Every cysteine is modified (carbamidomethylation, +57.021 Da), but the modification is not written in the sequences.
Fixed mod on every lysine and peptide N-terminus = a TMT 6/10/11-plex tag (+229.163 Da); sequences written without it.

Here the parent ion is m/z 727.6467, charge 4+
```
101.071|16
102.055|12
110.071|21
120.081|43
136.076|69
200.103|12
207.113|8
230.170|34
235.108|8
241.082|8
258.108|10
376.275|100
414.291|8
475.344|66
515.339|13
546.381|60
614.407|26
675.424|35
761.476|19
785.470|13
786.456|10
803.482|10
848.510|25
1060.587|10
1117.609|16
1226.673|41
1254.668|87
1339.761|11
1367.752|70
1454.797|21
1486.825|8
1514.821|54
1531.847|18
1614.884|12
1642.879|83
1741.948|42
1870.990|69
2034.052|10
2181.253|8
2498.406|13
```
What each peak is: 376.275 y(1) +K | 475.344 y(2) +V | 546.381 y(3) +A | 675.424 y(4) +E | 803.482 y(5) +Q | 414.291 b(2) +AI | 515.339 b(3) +T | 614.407 b(4) +V | 761.476 b(5) +F | 848.510 b(6) +S | 1060.587 b(8) +PD | 1117.609 b(9) +G | 1254.668 b(10) +H | 1367.752 b(11) +L | 1514.821 b(12) +F | 1642.879 b(13) +Q | 1741.948 b(14) +V | 1870.990 b(15) +E | 2034.052 b(16) +Y | 785.470 y(5)-H2O | 786.456 y(5)-NH3 | 1226.673 a(10) | 1339.761 a(11) | 1486.825 a(12) | 1614.884 a(13) | 200.103 internal AQ | 207.113 internal FS-CO | 235.108 internal FS | 258.108 internal QE | 101.071 imm. Q | 102.055 imm. E | 110.071 imm. H | 120.081 imm. F | 136.076 imm. Y | 230.170 whole tag
ID: AITVFSPDGHLFQVEYAQEAVK 99%
PTMs: only the fixed ones; Molecular formula: C129[13C]8H209N29[15N]2O38; Theoretical neutral mass: 2906.5584 Da; Cleavages seen: 19 of 21; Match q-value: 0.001; Measured neutral mass: 2906.558 Da; Order not fixed by the main ion series: A1-I2, P7-D8

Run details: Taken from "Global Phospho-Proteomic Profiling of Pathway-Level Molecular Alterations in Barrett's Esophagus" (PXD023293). The analysed material came from Homo sapiens. Conditions of this sample: material: esophageal biopsy; multiplexed: Barrett's esophagus, paired adjacent normal and non-Barrett's control biopsies. For digestion, trypsin was used. These spectra were measured on Q Exactive HF-X. The software merged each recognised isotope cluster into one peak at charge 1.